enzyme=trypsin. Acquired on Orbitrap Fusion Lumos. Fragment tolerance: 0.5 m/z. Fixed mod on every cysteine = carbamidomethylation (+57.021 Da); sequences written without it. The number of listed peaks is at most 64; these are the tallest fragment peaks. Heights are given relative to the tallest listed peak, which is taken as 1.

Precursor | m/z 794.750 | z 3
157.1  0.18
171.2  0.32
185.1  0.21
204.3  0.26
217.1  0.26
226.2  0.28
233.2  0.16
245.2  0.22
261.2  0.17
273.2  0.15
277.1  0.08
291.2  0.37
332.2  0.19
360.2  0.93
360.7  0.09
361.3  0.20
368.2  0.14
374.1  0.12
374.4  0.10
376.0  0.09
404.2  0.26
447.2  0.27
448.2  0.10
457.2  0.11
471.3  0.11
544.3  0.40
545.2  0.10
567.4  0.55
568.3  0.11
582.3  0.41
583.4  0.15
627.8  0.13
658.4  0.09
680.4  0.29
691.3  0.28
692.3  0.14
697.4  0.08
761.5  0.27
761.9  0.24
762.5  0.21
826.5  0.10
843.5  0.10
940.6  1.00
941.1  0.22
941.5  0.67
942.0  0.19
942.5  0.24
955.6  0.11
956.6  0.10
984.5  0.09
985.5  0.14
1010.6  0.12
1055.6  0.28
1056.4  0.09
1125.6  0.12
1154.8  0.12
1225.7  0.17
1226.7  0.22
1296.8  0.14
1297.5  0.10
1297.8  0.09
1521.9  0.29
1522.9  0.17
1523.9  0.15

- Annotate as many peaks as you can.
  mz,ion
940.6,y8
567.4,y5
544.3,b10^2+
291.2,y3
171.2,b2
1521.9,y14
680.4,y6
1055.6,y9
761.5,y14^2+ or b15-H2O^2+
404.2,y4
204.3,y2
941.1,y17^2+
1225.7,y11
1522.9,y14 iso1
273.2,y3-H2O
1296.8,y12
627.8,y17^3+
568.3,y5 iso1
843.5,y7
826.5,y7-NH3
984.5,y18^2+
1056.4,y9 iso1

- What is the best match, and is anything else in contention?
  AVFPSPFDPKAAVDPYLYLSGK
Conf.: 99%
Also possible: n/a

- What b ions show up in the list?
  b2 and b10.

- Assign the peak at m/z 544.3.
  The peak at m/z 544.3 is assigned to b10^2+, which represents the first 10 residues (AVFPSPFDPK), charge 2+.

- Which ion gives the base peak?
  The m/z 940.6 peak is y8, meaning the last 8 residues (PYLYLSGK), charge 1+.